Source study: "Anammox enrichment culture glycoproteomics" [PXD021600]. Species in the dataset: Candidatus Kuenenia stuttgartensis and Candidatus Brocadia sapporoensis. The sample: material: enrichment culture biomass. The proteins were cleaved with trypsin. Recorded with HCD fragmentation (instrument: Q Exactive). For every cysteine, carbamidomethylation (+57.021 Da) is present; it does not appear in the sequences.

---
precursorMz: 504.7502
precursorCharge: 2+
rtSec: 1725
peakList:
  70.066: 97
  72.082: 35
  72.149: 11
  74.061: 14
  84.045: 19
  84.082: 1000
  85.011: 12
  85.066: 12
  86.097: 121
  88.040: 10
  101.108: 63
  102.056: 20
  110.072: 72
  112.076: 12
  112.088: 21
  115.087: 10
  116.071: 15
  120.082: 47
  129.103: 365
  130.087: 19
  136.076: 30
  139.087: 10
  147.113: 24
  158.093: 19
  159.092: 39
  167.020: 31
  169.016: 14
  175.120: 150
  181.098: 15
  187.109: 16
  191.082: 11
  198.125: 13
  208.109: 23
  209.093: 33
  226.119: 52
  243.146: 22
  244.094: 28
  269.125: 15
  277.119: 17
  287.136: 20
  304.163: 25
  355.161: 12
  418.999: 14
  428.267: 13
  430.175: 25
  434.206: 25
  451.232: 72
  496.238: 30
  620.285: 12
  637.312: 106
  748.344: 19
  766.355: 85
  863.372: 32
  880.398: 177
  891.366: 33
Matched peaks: y1 175.120, y2 304.163, y3 451.232, y4 637.312, y5 766.355, y6 880.398, b2 243.146, y1-NH3 158.093, y2-NH3 287.136, y3-NH3 434.206, y4-NH3 620.285, y5-H2O 748.344, y6-NH3 863.372, b2-NH3 226.119, b3-NH3 355.161, a1 101.108, precursor-NH3++ 496.238, int NEW 430.175, Imm-E-H2O 84.045, Imm-K-NH3 84.082, Imm-E 102.056, Imm-R-NH3 112.088, Imm-F 120.082, Imm-W 159.092
Best candidate: KNEWFER
How sure: very strong, 99%
Elemental formula: C46H65N13O13 | Calculated mass: 1007.4825 Da | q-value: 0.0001 | Measured neutral mass: 1007.486 Da | Order not shown by the fragments: none